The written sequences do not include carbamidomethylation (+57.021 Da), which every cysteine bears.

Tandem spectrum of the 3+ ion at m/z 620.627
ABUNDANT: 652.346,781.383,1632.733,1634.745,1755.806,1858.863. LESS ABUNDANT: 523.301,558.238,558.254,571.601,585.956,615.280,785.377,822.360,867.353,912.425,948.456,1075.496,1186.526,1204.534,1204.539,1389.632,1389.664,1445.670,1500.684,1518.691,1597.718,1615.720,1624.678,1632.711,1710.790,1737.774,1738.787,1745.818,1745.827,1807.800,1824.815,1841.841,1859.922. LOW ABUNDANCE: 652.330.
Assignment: NLNEGKEYMEEYGKR
Estimated probability: 0.99
Mods: none | Theoretical neutral mass: 1858.8520 Da | Matched intensity: 49% | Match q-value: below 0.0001 | Protein match: Peptidyl-prolyl cis-trans isomerase (D1631_15770, A0A3M7TJ13) | Location: 18-32 | Taxon: Chryseobacterium nematophagum | Neutral mass: 1858.859 Da | Stretches of unproven order: G5-K6, Y12-R15
Fragment annotation:
m/z 523.301: y4
m/z 652.346: y5
m/z 781.383: y6
m/z 785.377: b7
m/z 912.425: y7
m/z 948.456: b8
m/z 1075.496: y8
m/z 1186.526: y9-H2O
m/z 1204.534: y9
m/z 1389.632: y11
m/z 1500.684: y12-H2O
m/z 1518.691: y12
m/z 1615.720: y13-NH3
m/z 1632.733: y13
m/z 1745.818: y14

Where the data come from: Sampled organism(s): Chryseobacterium nematophagum. The study asks how Rhs toxin complexes (RtnA, RtnB, RtnC) of Chryseobacterium nematophagum are secreted and whether secretion depends on the type IX secretion system. Culture supernatant proteins (secretomes) from wild type and a T9SS mutant were compared by label-free proteomics, three replicates each. The sample: material: culture supernatant (secreted proteins); genotype: wild type; time: overnight culture; extract: TCA precipitation. Cleaved with trypsin. These spectra were measured on timsTOF HT.